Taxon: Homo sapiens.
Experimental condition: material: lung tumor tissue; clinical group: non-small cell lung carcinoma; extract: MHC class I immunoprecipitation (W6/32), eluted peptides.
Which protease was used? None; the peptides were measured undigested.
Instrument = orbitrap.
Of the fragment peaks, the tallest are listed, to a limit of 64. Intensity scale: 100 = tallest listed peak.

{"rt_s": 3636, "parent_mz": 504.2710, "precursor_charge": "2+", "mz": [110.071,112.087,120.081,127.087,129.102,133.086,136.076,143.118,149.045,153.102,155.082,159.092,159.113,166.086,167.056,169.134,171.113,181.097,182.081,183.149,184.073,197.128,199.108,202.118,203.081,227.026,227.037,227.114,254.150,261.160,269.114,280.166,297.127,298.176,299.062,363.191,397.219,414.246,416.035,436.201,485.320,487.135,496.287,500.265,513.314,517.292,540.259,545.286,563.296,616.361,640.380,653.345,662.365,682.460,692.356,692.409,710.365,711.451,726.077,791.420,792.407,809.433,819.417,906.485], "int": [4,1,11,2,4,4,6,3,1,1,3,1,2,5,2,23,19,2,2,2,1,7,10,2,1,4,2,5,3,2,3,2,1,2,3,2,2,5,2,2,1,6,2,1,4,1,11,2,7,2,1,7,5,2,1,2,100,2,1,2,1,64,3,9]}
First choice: TPVGLSRMF (confident)
PTMs: none
Molecular formula: C45H74N12O12S
Calculated monoisotopic mass: 1006.5270 Da
Explained intensity: 73%
Bond coverage: 7 of 8
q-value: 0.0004
Source protein: Limb region 1 protein homolog (LMBR1, Q8WVP7)
Location: 209-217
Order taken from the database: S6-R7
Annotation: 166.086 y(1), 297.127 y(2), 540.259 y(4), 653.345 y(5), 710.365 y(6), 809.433 y(7), 906.485 y(8), 199.108 b(2), 298.176 b(3), 436.201 y(3)-NH3, 692.356 y(6)-H2O, 791.420 y(7)-H2O, 792.407 y(7)-NH3, 181.097 b(2)-H2O, 280.166 b(3)-H2O, 171.113 a(2), 169.134 internal PV-CO, 197.128 internal PV, 254.150 internal PVG, 414.246 internal GLSR, 112.087 Imm-R-NH3, 120.081 Imm-F